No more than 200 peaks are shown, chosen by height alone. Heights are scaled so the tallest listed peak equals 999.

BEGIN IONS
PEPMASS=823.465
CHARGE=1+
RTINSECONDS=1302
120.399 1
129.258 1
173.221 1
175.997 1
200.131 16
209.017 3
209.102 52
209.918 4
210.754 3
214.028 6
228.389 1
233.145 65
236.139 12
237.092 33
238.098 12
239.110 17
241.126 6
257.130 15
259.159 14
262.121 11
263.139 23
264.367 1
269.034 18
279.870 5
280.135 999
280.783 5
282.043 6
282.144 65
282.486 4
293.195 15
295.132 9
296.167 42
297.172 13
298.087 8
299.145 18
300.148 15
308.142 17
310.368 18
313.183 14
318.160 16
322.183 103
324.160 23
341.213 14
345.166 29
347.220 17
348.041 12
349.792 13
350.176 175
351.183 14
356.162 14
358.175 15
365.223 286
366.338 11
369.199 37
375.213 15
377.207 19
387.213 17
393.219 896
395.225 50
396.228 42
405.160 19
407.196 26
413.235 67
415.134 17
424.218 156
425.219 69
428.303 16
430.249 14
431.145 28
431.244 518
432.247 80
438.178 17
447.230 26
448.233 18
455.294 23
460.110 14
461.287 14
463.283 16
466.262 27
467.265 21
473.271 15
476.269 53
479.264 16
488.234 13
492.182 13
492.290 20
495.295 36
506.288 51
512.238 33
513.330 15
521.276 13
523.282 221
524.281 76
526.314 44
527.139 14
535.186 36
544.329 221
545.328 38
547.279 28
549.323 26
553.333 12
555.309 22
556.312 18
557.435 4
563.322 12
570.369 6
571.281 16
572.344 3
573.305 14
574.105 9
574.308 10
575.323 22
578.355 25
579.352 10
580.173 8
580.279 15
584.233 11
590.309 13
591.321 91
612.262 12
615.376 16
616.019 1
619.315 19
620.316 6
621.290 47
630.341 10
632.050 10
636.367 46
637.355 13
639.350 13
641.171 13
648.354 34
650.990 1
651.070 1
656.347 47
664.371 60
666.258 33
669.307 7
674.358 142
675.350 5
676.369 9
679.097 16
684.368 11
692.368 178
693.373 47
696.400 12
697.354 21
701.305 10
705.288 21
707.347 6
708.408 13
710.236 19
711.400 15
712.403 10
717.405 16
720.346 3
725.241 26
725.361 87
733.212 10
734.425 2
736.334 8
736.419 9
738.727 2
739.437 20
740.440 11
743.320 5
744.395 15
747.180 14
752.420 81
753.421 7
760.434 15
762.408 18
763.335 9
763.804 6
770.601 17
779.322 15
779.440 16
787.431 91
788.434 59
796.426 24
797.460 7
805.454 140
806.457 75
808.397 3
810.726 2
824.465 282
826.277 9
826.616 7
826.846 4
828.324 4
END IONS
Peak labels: 233.145 [y2]; 431.244 [y4]; 544.329 [y5]; 615.376 [y6]; 752.420 [y7]; 209.102 [b2]; 280.135 [b3]; 393.219 [b4]; 591.321 [b6]; 692.368 [b7]; 413.235 [y4-H2O]; 526.314 [y5-H2O]; 734.425 [y7-H2O]; 375.213 [b4-H2O]; 573.305 [b6-H2O]; 674.358 [b7-H2O]; 365.223 [a4]; 563.322 [a6]; 664.371 [a7]; 805.454 [p-H2O]; 282.144 [int. PTT-H2O]; 300.148 [int. PTT]; 322.183 [int. HAL]; 432.247 [y4 isotope]; 545.328 [y5 isotope]; 574.308 [b6-H2O isotope]; 675.350 [b7-H2O isotope]; 693.373 [b7 isotope]; 753.421 [y7 isotope]; 806.457 [p-H2O isotope]
Plausible peptides:
* AHALPTTL, probability 0.99
Elemental formula: C37H62N10O11; Calculated mass: 822.4600 Da

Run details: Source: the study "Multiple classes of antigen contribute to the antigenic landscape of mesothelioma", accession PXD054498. The sample was taken from Homo sapiens. Which protease was used? None; the peptides were measured undigested. MS/MS acquired on Bruker Daltonics timsTOF series.